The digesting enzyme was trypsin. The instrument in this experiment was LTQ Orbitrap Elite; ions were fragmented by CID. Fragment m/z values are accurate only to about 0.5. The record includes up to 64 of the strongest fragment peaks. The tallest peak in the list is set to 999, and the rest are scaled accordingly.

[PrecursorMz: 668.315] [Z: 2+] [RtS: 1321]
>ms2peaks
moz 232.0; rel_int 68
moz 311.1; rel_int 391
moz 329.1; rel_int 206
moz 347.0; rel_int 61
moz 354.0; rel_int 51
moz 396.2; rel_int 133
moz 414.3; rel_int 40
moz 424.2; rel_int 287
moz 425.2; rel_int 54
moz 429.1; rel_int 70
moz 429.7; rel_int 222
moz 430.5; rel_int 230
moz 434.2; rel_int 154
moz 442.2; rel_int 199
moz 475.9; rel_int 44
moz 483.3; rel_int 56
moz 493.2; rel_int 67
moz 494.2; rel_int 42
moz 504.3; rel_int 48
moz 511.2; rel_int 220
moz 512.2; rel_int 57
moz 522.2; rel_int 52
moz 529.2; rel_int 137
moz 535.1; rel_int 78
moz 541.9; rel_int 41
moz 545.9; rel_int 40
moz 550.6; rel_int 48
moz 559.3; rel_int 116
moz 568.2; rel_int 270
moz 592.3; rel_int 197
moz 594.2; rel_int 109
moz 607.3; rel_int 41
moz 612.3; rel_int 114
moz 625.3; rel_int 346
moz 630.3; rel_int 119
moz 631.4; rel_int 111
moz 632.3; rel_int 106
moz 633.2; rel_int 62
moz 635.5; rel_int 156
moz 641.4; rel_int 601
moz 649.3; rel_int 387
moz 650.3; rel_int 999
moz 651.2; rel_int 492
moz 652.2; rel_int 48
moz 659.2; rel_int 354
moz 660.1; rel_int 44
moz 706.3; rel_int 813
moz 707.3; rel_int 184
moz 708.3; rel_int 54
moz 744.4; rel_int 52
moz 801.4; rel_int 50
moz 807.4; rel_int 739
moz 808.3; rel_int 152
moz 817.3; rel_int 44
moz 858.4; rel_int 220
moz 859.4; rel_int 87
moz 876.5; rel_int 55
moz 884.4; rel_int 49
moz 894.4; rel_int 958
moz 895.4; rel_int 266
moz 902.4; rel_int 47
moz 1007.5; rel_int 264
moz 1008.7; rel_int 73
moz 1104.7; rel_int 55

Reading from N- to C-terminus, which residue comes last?
Arginine [R].

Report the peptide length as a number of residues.
The peptide has 14 residues.

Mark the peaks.
232.0  y2
347.0  y3
434.2  y4
535.1  y5
592.3  y6
649.3  y7
706.3  y8
807.4  y9
894.4  y10
1007.5  y11
504.3  y11^2
568.2  y12^2
329.1  b3
442.2  b4
529.2  b5
630.3  b6
744.4  b8
801.4  b9
902.4  b10
876.5  y10-H2O
559.3  y12-H2O^2
311.1  b3-H2O
424.2  b4-H2O
511.2  b5-H2O
612.3  b6-H2O
884.4  b10-H2O
414.3  a4
659.2  precursor-H2O^2
707.3  y8 iso1
808.3  y9 iso1
895.4  y10 iso1
1008.7  y11 iso1

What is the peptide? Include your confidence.
EAQLSTGGGTSDGR (prob. 0.99)

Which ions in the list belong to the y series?
y2, y3, y4, y5, y6, y7, y8, y9, y10, y11 and y12.